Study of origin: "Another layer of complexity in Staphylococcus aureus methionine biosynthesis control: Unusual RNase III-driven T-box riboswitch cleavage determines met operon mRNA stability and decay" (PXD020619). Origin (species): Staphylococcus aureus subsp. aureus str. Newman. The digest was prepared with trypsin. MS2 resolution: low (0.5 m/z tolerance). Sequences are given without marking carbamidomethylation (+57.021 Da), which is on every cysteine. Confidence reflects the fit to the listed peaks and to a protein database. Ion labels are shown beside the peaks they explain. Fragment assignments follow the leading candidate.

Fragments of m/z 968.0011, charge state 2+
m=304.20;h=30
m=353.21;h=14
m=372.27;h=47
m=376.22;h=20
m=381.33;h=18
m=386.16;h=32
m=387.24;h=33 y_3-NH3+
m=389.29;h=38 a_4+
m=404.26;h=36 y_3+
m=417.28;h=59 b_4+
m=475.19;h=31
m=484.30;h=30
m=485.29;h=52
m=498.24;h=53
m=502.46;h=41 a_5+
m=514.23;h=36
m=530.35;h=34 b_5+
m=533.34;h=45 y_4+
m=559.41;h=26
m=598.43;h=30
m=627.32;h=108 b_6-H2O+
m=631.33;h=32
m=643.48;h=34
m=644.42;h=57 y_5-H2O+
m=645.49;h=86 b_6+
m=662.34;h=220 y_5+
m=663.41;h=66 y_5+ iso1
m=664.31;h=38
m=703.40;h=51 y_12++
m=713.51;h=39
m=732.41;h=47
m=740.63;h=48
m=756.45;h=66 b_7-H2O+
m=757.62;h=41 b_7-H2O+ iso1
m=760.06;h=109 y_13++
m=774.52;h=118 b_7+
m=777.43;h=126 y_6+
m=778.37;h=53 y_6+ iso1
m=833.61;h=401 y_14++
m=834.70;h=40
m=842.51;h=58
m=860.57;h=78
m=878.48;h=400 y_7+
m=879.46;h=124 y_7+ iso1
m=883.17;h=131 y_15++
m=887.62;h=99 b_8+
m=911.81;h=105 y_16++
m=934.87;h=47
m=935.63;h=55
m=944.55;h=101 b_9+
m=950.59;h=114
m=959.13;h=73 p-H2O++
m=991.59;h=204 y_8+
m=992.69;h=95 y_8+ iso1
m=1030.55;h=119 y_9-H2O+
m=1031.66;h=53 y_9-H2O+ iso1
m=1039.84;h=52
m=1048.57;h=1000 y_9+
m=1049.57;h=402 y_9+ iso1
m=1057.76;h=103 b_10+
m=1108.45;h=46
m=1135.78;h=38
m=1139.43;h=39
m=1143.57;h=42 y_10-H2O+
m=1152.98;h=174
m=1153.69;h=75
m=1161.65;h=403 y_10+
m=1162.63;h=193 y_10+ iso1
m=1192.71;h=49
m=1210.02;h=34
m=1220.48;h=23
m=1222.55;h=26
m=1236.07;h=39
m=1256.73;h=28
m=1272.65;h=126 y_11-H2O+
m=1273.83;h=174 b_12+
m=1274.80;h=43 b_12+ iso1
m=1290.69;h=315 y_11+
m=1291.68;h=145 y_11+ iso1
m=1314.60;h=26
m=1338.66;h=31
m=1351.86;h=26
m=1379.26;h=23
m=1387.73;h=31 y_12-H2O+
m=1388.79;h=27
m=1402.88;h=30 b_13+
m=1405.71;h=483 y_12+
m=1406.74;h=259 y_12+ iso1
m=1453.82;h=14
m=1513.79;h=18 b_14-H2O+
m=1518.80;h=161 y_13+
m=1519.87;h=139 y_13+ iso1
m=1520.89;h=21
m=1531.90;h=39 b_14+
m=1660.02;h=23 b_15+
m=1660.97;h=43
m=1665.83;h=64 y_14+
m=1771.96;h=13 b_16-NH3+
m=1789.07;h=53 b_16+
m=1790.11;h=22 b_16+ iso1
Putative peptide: LGVFLDELGLTDEEKEK (99%)
Modified residues: none
Elemental formula: C86H139N19O31
Calculated monoisotopic mass: 1933.9884 Da
Precursor error: -0.4 ppm
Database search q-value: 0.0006
Protein: Amidohydrolase family protein (NWMN_2479, A0A0H3KJ04)
Protein positions: 304-320
Measured neutral mass: 1933.988 Da
Order not fixed by the main ion series: none